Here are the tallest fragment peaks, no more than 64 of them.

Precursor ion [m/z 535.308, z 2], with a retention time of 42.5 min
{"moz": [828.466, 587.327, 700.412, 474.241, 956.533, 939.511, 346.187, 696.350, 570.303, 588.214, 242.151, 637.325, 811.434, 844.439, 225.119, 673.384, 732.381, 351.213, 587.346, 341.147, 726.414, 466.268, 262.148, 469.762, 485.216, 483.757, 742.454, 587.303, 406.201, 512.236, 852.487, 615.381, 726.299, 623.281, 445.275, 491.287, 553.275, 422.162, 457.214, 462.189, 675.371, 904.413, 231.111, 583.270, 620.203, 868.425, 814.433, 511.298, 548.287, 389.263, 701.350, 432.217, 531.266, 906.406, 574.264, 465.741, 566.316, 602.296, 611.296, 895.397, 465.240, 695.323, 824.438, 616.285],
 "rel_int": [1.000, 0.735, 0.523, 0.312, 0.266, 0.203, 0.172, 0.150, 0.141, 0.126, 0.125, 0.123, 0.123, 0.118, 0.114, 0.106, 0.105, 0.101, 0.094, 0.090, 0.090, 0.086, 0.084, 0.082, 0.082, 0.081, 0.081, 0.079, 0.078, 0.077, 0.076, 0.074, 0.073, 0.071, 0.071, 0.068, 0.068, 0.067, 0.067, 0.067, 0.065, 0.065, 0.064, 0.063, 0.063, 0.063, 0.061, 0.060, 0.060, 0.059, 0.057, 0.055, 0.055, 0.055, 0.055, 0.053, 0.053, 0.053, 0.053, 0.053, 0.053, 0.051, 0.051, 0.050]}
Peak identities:
y3+ +GNR 346.19
y4+ +Q 474.24
y5+ +L 587.33
y6+ +L 700.41
y7+ +Q 828.47
y8+ +Q 956.53
b2+ +IQ 242.15
y4-NH3+ 457.21
y5-NH3+ 570.30
y7-NH3+ 811.43
y8-NH3+ 939.51
b4-NH3+ 466.27
Putative peptide: IQQLLQGNR
Probability correct: 0.99
Lower-ranked matches: n/a
PTMs: none
Matched intensity: 49%
Backbone bonds with an ion: 6 of 8
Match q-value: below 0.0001
Taxon: Schizosaccharomyces pombe
Residues whose order the peaks leave open: G7-R9

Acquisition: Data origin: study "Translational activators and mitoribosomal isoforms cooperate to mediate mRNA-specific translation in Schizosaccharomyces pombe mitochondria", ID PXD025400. The origin of the sample is Schizosaccharomyces pombe 927. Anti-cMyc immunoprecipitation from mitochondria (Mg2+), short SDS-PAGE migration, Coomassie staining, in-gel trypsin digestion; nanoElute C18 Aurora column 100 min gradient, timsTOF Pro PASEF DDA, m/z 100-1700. Sample details: material: mitochondria; extract: anti-cMyc immunoprecipitate. Digestion protease: trypsin. The instrument was timsTOF Pro.